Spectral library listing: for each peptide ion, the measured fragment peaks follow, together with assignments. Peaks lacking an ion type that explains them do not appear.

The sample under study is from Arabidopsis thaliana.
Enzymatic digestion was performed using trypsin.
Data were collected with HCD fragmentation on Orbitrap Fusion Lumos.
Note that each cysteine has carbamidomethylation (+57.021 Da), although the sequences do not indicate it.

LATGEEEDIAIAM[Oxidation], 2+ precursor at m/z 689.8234
157.134 6 (a2), 166.053 81 (y1), 173.092 36 (y2-CH4SO), 185.128 12 (b2)
237.091 100 (y2), 421.213 10 (y4), 827.347 10 (b8-H2O), 845.357 22 (b8)
1029.469 17 (b10)
Assignment confidence: 99%